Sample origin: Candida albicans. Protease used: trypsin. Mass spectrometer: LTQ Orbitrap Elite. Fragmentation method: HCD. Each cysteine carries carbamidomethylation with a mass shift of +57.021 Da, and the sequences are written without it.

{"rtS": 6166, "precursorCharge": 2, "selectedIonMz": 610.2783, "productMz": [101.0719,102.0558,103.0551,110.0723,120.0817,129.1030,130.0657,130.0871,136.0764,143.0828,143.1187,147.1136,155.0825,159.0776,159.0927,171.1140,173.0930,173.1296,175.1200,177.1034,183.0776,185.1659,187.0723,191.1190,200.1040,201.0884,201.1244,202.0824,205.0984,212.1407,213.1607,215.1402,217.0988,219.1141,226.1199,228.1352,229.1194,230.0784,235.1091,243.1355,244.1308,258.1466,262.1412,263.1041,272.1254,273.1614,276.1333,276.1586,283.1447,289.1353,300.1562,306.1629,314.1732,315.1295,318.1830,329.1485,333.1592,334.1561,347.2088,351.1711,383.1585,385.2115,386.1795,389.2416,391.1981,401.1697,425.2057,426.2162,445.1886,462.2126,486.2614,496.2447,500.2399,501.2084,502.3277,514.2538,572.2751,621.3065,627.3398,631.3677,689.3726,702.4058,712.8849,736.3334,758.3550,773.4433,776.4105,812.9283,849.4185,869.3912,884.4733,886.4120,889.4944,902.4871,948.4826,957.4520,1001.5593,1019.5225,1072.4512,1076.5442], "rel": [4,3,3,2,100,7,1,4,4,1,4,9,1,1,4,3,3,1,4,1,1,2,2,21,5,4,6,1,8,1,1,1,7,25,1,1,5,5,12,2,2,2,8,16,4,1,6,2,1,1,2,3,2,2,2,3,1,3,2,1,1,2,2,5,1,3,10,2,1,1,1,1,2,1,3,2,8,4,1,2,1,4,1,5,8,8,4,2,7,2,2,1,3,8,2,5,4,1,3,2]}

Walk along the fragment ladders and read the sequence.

The precursor is at m/z 610.2783, its charge is 2+, and its neutral mass is 1218.542 Da.

y series, read from the C-terminus, beginning at water plus a proton (19.018):
y1 147.1136: +128.0958 = K
y2 262.1412: +115.0276 = D
y3 425.2057: +163.0645 = Y
y4 572.2751: +147.0694 = F
y5 758.3550: +186.0799 = W
y6 886.4120: +128.0570 = Q
y7 957.4520: +71.0400 = A
Going from the last y ion to the whole peptide (MH+): 262.10 = a gap, perhaps D + F, or M + M

What the steps support is <gap 262.10>AQWFYDK; they leave the rest open.

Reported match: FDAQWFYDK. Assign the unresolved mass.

262.10 Da is FD, whose residues add up to 262.095.
The whole peptide comes to 1218.535 Da, against 1218.542 measured.

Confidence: very high, 99%
Marked peaks:
y1: 147.1136
y2: 262.1412
y3: 425.2057
y4: 572.2751
y5: 758.3550
y6: 886.4120
y7: 957.4520
b2: 263.1041
y1-H2O: 129.1030
y1-NH3: 130.0871
y2-H2O: 244.1308
y6-NH3: 869.3912
a2: 235.1091
int(DA-CO): 159.0776
int(DA): 187.0723
int(AQ): 200.1040
int(WF-CO): 306.1629
int(DAQ): 315.1295
int(WF): 334.1561
int(QWF): 462.2126
int(DAQW): 501.2084
immonium Q: 101.0719
immonium F: 120.0817
immonium Y: 136.0764
immonium W: 159.0927
Apparently also in the isolation window: FAVEAAEILEK (2+, m/z 610.34): b2 219.1141, y2 276.1586, b3 318.1830, y3 389.2416, y4 502.3277, y5 631.3677, y6 702.4058, y7 773.4433, y8 902.4871, y9 1001.5593